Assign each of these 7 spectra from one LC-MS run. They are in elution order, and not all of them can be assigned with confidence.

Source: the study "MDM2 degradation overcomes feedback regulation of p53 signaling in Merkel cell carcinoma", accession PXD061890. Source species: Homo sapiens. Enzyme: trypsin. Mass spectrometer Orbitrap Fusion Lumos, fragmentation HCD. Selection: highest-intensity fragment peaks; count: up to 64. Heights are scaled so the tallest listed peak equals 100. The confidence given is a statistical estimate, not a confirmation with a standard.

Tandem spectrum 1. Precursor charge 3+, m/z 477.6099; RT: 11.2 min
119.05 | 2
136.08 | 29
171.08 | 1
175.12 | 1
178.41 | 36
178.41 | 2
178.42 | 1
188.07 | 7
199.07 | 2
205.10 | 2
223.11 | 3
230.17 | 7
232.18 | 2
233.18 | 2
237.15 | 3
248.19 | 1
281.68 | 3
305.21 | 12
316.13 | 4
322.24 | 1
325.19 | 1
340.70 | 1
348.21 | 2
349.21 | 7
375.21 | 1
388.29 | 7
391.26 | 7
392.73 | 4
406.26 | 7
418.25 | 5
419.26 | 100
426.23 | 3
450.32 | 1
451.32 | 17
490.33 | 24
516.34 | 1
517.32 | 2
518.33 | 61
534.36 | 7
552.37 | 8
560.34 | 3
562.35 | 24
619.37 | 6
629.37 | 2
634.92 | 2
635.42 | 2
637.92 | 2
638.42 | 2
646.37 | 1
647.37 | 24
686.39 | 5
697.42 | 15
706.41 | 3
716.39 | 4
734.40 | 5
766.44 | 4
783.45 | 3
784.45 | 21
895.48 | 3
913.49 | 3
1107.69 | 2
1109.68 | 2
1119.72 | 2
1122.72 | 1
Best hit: (+304.21)-NVESYT(-18.01)K(+304.21)
Estimated confidence: strong, 90%
Bond coverage: 6 of 6
Protein: Dolichyl-diphosphooligosaccharide--protein glycosyltransferase subunit 1 (RPN1, P04843)
Species: Homo sapiens
Residues whose order the peaks leave open: none
Peaks accounted for:
119.05 | 2 none
136.08 | 29 immonium Y
171.08 | 1 none
175.12 | 1 none
178.41 | 36 none
178.41 | 2 none
178.42 | 1 none
188.07 | 7 none
199.07 | 2 none
205.10 | 2 none
223.11 | 3 none
230.17 | 7 none
232.18 | 2 none
233.18 | 2 none
237.15 | 3 none
248.19 | 1 none
281.68 | 3 none
305.21 | 12 tag ion
316.13 | 4 none
322.24 | 1 none
325.19 | 1 none
340.70 | 1 y3-NH3++
348.21 | 2 none
349.21 | 7 y3++
375.21 | 1 none
388.29 | 7 none
391.26 | 7 a1
392.73 | 4 y4++
406.26 | 7 none
418.25 | 5 none
419.26 | 100 b1
426.23 | 3 none
450.32 | 1 none
451.32 | 17 y1
490.33 | 24 a2
516.34 | 1 y2-H2O
517.32 | 2 none
518.33 | 61 b2
534.36 | 7 y2
552.37 | 8 none
560.34 | 3 none
562.35 | 24 none
619.37 | 6 a3
629.37 | 2 none
634.92 | 2 none
635.42 | 2 none
637.92 | 2 none
638.42 | 2 none
646.37 | 1 none
647.37 | 24 b3
686.39 | 5 none
697.42 | 15 y3
706.41 | 3 a4
716.39 | 4 b4-H2O
734.40 | 5 b4
766.44 | 4 y4-H2O
783.45 | 3 none
784.45 | 21 y4
895.48 | 3 y5-H2O
913.49 | 3 y5
1107.69 | 2 none
1109.68 | 2 none
1119.72 | 2 none
1122.72 | 1 none

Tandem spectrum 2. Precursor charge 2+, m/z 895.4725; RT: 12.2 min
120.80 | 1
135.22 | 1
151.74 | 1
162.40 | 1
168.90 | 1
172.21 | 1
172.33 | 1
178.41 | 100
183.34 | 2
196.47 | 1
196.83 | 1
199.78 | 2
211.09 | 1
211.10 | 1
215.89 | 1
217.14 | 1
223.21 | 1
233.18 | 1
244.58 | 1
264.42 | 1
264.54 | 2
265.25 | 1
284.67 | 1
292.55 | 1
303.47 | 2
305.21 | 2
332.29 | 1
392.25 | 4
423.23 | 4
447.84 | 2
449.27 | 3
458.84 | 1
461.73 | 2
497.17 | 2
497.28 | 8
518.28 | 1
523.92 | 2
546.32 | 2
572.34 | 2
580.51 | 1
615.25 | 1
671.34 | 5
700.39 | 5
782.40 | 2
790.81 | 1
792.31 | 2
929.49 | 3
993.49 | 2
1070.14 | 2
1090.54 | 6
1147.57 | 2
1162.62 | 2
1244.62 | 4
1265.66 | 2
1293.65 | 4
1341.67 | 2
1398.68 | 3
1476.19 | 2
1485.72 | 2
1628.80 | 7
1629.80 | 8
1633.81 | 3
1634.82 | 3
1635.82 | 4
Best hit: (+304.21)-SGPPGPPGGPGMPPGGR(+14.02)
Estimated confidence: strong, 85%
Bond coverage: 9 of 16
Protein: Far upstream element-binding protein 2 (KHSRP, Q92945)
Species: Homo sapiens
Residues whose order the peaks leave open: P7-G9, P10-G11, P13-R17
Peaks accounted for:
120.80 | 1 none
135.22 | 1 none
151.74 | 1 none
162.40 | 1 none
168.90 | 1 none
172.21 | 1 none
172.33 | 1 none
178.41 | 100 none
183.34 | 2 none
196.47 | 1 none
196.83 | 1 none
199.78 | 2 none
211.09 | 1 none
211.10 | 1 none
215.89 | 1 none
217.14 | 1 none
223.21 | 1 none
233.18 | 1 none
244.58 | 1 none
264.42 | 1 none
264.54 | 2 none
265.25 | 1 none
284.67 | 1 none
292.55 | 1 none
303.47 | 2 none
305.21 | 2 tag ion
332.29 | 1 none
392.25 | 4 b1
423.23 | 4 none
447.84 | 2 none
449.27 | 3 b2
458.84 | 1 none
461.73 | 2 none
497.17 | 2 none
497.28 | 8 y5
518.28 | 1 none
523.92 | 2 none
546.32 | 2 b3
572.34 | 2 none
580.51 | 1 none
615.25 | 1 none
671.34 | 5 y15++
700.39 | 5 b5
782.40 | 2 y8
790.81 | 1 none
792.31 | 2 none
929.49 | 3 none
993.49 | 2 y11
1070.14 | 2 none
1090.54 | 6 y12
1147.57 | 2 y13
1162.62 | 2 b11
1244.62 | 4 y14
1265.66 | 2 a12
1293.65 | 4 b12
1341.67 | 2 y15
1398.68 | 3 y16
1476.19 | 2 none
1485.72 | 2 none
1628.80 | 7 none
1629.80 | 8 none
1633.81 | 3 none
1634.82 | 3 none
1635.82 | 4 none

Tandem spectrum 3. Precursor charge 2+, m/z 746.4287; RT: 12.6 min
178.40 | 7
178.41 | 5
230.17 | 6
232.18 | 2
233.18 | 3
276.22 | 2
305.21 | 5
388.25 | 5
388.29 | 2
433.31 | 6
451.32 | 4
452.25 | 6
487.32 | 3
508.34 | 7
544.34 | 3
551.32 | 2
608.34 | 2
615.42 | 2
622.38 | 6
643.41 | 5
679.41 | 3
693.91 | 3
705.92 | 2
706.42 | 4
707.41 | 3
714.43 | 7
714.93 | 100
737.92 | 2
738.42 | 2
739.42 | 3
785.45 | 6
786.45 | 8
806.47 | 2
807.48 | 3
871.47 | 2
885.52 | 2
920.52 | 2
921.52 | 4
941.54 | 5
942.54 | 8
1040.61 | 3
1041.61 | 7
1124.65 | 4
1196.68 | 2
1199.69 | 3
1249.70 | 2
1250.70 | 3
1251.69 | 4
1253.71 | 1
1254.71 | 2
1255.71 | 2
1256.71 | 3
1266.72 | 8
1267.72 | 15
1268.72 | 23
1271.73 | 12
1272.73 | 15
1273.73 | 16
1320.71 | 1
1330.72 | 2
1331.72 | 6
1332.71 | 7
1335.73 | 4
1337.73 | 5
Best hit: (+304.21)-M(+15.99)VGVYNGK(+304.21)
Estimated confidence: strong, 90%
Bond coverage: 7 of 7
Protein: Small ribosomal subunit protein uS19 (RPS15, P62841)
Species: Homo sapiens
Residues whose order the peaks leave open: none
Peaks accounted for:
178.40 | 7 none
178.41 | 5 none
230.17 | 6 none
232.18 | 2 none
233.18 | 3 none
276.22 | 2 none
305.21 | 5 tag ion
388.25 | 5 none
388.29 | 2 none
433.31 | 6 y1-H2O
451.32 | 4 y1
452.25 | 6 b1
487.32 | 3 b2-CH4SO
508.34 | 7 y2
544.34 | 3 b3-CH4SO
551.32 | 2 b2
608.34 | 2 b3
615.42 | 2 none
622.38 | 6 y3
643.41 | 5 b4-CH4SO
679.41 | 3 a4
693.91 | 3 none
705.92 | 2 none
706.42 | 4 none
707.41 | 3 b4
714.43 | 7 precursor-CH4SO++
714.93 | 100 none
737.92 | 2 none
738.42 | 2 none
739.42 | 3 none
785.45 | 6 y4
786.45 | 8 none
806.47 | 2 b5-CH4SO
807.48 | 3 none
871.47 | 2 none
885.52 | 2 none
920.52 | 2 b6-CH4SO
921.52 | 4 none
941.54 | 5 y6
942.54 | 8 none
1040.61 | 3 y7
1041.61 | 7 none
1124.65 | 4 none
1196.68 | 2 none
1199.69 | 3 none
1249.70 | 2 none
1250.70 | 3 none
1251.69 | 4 none
1253.71 | 1 none
1254.71 | 2 none
1255.71 | 2 none
1256.71 | 3 none
1266.72 | 8 none
1267.72 | 15 none
1268.72 | 23 none
1271.73 | 12 none
1272.73 | 15 none
1273.73 | 16 none
1320.71 | 1 none
1330.72 | 2 none
1331.72 | 6 none
1332.71 | 7 none
1335.73 | 4 none
1337.73 | 5 none

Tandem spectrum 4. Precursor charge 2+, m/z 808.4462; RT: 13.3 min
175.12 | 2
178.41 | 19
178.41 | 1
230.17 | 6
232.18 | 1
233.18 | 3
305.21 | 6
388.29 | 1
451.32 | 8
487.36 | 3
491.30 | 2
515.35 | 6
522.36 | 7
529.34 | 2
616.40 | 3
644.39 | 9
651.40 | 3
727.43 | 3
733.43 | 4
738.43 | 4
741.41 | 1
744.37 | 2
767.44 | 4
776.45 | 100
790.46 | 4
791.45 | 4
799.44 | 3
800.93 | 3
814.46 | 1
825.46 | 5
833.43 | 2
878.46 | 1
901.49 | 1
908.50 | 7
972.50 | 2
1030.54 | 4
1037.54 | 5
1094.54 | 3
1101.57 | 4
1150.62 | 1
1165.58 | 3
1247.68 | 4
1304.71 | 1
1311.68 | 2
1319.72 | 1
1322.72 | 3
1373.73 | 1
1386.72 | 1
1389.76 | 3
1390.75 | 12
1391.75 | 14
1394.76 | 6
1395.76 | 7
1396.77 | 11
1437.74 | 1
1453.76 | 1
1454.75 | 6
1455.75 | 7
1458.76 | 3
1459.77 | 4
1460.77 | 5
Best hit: (+304.21)-PLEM(+15.99)SSEAK(+304.21)
Estimated confidence: very strong, 99%
Bond coverage: 7 of 8
Protein: StAR-related lipid transfer protein 7, mitochondrial (STARD7, Q9NQZ5)
Species: Homo sapiens
Residues whose order the peaks leave open: P1-L2
Peaks accounted for:
175.12 | 2 none
178.41 | 19 none
178.41 | 1 none
230.17 | 6 none
232.18 | 1 none
233.18 | 3 none
305.21 | 6 tag ion
388.29 | 1 none
451.32 | 8 y1
487.36 | 3 a2
491.30 | 2 none
515.35 | 6 b2
522.36 | 7 y2
529.34 | 2 none
616.40 | 3 a3
644.39 | 9 b3
651.40 | 3 y3
727.43 | 3 b4-CH4SO
733.43 | 4 none
738.43 | 4 y4
741.41 | 1 none
744.37 | 2 none
767.44 | 4 none
776.45 | 100 precursor-CH4SO++
790.46 | 4 none
791.45 | 4 none
799.44 | 3 precursor-H2O++
800.93 | 3 none
814.46 | 1 b5-CH4SO
825.46 | 5 y5
833.43 | 2 none
878.46 | 1 b5
901.49 | 1 b6-CH4SO
908.50 | 7 y6-CH4SO
972.50 | 2 y6
1030.54 | 4 b7-CH4SO
1037.54 | 5 y7-CH4SO
1094.54 | 3 b7
1101.57 | 4 b8-CH4SO
1150.62 | 1 y8-CH4SO
1165.58 | 3 b8
1247.68 | 4 none
1304.71 | 1 none
1311.68 | 2 none
1319.72 | 1 none
1322.72 | 3 none
1373.73 | 1 none
1386.72 | 1 none
1389.76 | 3 none
1390.75 | 12 none
1391.75 | 14 none
1394.76 | 6 none
1395.76 | 7 none
1396.77 | 11 none
1437.74 | 1 none
1453.76 | 1 none
1454.75 | 6 none
1455.75 | 7 none
1458.76 | 3 none
1459.77 | 4 none
1460.77 | 5 none

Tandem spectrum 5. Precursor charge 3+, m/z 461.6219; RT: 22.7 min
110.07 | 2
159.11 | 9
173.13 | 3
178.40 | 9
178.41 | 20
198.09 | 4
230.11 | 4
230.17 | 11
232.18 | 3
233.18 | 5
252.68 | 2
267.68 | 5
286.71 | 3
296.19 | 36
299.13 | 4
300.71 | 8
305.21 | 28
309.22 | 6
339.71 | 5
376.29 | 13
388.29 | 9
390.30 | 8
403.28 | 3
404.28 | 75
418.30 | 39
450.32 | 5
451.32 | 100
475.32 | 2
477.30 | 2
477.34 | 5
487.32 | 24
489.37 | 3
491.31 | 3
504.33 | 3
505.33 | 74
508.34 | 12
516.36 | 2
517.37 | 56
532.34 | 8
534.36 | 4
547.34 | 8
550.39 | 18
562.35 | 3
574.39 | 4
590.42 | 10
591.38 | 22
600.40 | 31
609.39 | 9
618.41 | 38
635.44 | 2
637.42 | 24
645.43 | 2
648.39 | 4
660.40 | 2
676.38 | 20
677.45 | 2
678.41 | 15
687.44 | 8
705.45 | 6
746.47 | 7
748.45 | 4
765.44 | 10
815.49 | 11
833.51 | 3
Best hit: (+304.21)-LSLSSGT(-18.01)K(+304.21)
Estimated confidence: moderate, 70%
Other candidates: (+304.21)-LSLSS(-18.01)GTK(+304.21) (very weak, 20%)
The peaks do not settle the modification site.
Protein: Serine/threonine-protein phosphatase 4 regulatory subunit 3A (PPP4R3A, Q6IN85)
Species: Homo sapiens
Peaks accounted for for the first candidate:
110.07 | 2 none
159.11 | 9 none
173.13 | 3 none
178.40 | 9 none
178.41 | 20 none
198.09 | 4 none
230.11 | 4 none
230.17 | 11 none
232.18 | 3 none
233.18 | 5 none
252.68 | 2 none
267.68 | 5 y2++
286.71 | 3 none
296.19 | 36 y3++
299.13 | 4 none
300.71 | 8 none
305.21 | 28 tag ion
309.22 | 6 none
339.71 | 5 y4++
376.29 | 13 none
388.29 | 9 none
390.30 | 8 a1
403.28 | 3 none
404.28 | 75 none
418.30 | 39 b1
450.32 | 5 none
451.32 | 100 y1
475.32 | 2 none
477.30 | 2 none
477.34 | 5 a2
487.32 | 24 b2-H2O
489.37 | 3 none
491.31 | 3 none
504.33 | 3 none
505.33 | 74 b2
508.34 | 12 none
516.36 | 2 none
517.37 | 56 none
532.34 | 8 none
534.36 | 4 y2
547.34 | 8 none
550.39 | 18 none
562.35 | 3 none
574.39 | 4 none
590.42 | 10 a3
591.38 | 22 y3
600.40 | 31 b3-H2O
609.39 | 9 none
618.41 | 38 b3
635.44 | 2 none
637.42 | 24 none
645.43 | 2 none
648.39 | 4 none
660.40 | 2 y4-H2O
676.38 | 20 none
677.45 | 2 a4
678.41 | 15 y4
687.44 | 8 b4-H2O
705.45 | 6 b4
746.47 | 7 none
748.45 | 4 none
765.44 | 10 y5
815.49 | 11 none
833.51 | 3 none

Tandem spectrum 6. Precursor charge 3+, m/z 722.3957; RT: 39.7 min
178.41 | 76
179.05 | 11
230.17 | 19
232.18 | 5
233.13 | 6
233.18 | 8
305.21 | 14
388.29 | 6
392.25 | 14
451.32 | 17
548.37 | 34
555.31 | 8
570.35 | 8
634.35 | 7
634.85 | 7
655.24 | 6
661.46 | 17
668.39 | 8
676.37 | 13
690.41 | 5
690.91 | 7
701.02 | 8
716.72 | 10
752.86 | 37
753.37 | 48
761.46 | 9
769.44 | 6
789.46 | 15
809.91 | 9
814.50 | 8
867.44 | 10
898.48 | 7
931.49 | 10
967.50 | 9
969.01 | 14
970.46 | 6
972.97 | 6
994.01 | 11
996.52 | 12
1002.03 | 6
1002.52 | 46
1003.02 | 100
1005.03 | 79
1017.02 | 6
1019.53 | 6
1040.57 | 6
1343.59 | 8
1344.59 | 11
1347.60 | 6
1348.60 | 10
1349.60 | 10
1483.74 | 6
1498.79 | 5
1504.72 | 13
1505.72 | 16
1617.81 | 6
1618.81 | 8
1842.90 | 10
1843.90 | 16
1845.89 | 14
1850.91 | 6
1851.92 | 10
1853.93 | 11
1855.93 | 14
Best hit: (+304.21)-SYLTEQVNQDLPK(+304.21) with a sodium ion in place of a proton (+21.982 Da); the site is not settled
Estimated confidence: strong, 90%
Protein: Phosphoenolpyruvate carboxykinase [GTP], mitochondrial (PCK2, Q16822)
Species: Homo sapiens
Peaks accounted for:
178.41 | 76 none
179.05 | 11 none
230.17 | 19 none
232.18 | 5 none
233.13 | 6 none
233.18 | 8 none
305.21 | 14 tag ion
388.29 | 6 none
392.25 | 14 b1
451.32 | 17 y1
548.37 | 34 y2
555.31 | 8 b2
570.35 | 8 none
634.35 | 7 y8++
634.85 | 7 y8++ isotope
655.24 | 6 none
661.46 | 17 y3
668.39 | 8 b3
676.37 | 13 none
690.41 | 5 none
690.91 | 7 none
701.02 | 8 none
716.72 | 10 precursor-NH3+++
752.86 | 37 none
753.37 | 48 none
761.46 | 9 none
769.44 | 6 b4
789.46 | 15 none
809.91 | 9 none
814.50 | 8 none
867.44 | 10 none
898.48 | 7 b5
931.49 | 10 none
967.50 | 9 none
969.01 | 14 none
970.46 | 6 none
972.97 | 6 none
994.01 | 11 none
996.52 | 12 none
1002.03 | 6 none
1002.52 | 46 none
1003.02 | 100 none
1005.03 | 79 none
1017.02 | 6 none
1019.53 | 6 none
1040.57 | 6 y6
1343.59 | 8 none
1344.59 | 11 none
1347.60 | 6 none
1348.60 | 10 none
1349.60 | 10 none
1483.74 | 6 none
1498.79 | 5 none
1504.72 | 13 b10
1505.72 | 16 b10 isotope
1617.81 | 6 b11
1618.81 | 8 b11 isotope
1842.90 | 10 none
1843.90 | 16 none
1845.89 | 14 none
1850.91 | 6 none
1851.92 | 10 none
1853.93 | 11 none
1855.93 | 14 none

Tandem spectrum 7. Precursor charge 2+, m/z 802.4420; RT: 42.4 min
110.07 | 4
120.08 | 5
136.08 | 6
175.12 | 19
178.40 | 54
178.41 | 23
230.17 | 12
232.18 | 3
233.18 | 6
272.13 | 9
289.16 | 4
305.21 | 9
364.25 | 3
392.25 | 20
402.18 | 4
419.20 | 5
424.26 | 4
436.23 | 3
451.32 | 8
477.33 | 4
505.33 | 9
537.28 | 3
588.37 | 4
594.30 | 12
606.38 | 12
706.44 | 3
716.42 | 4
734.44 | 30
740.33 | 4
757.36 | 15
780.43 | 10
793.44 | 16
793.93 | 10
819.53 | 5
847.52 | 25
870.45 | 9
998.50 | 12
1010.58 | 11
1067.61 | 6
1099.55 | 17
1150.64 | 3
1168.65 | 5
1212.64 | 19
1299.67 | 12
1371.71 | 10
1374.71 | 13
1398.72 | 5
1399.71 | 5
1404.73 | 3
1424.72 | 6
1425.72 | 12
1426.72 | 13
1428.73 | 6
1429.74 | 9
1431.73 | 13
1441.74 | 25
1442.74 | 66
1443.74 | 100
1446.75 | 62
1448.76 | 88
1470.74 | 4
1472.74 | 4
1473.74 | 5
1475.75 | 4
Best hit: (+304.21)-SLTQIYGTFNR
Estimated confidence: very strong, 99%
Bond coverage: 10 of 10
Protein: Cytoplasmic dynein 1 heavy chain 1 (DYNC1H1, Q14204)
Species: Homo sapiens
Residues whose order the peaks leave open: none
Peaks accounted for:
110.07 | 4 none
120.08 | 5 immonium F
136.08 | 6 immonium Y
175.12 | 19 y1
178.40 | 54 none
178.41 | 23 none
230.17 | 12 none
232.18 | 3 none
233.18 | 6 none
272.13 | 9 y2-NH3
289.16 | 4 y2
305.21 | 9 tag ion
364.25 | 3 a1
392.25 | 20 b1
402.18 | 4 none
419.20 | 5 y3-NH3
424.26 | 4 none
436.23 | 3 y3
451.32 | 8 none
477.33 | 4 a2
505.33 | 9 b2
537.28 | 3 y4
588.37 | 4 b3-H2O
594.30 | 12 y5
606.38 | 12 b3
706.44 | 3 a4
716.42 | 4 b4-H2O
734.44 | 30 b4
740.33 | 4 y6-NH3
757.36 | 15 y6
780.43 | 10 none
793.44 | 16 precursor-H2O++
793.93 | 10 precursor-NH3++
819.53 | 5 a5
847.52 | 25 b5
870.45 | 9 y7
998.50 | 12 y8
1010.58 | 11 b6
1067.61 | 6 b7
1099.55 | 17 y9
1150.64 | 3 b8-H2O
1168.65 | 5 b8
1212.64 | 19 y10
1299.67 | 12 none
1371.71 | 10 none
1374.71 | 13 none
1398.72 | 5 none
1399.71 | 5 none
1404.73 | 3 none
1424.72 | 6 none
1425.72 | 12 none
1426.72 | 13 none
1428.73 | 6 none
1429.74 | 9 none
1431.73 | 13 none
1441.74 | 25 none
1442.74 | 66 none
1443.74 | 100 none
1446.75 | 62 none
1448.76 | 88 none
1470.74 | 4 none
1472.74 | 4 none
1473.74 | 5 none
1475.75 | 4 none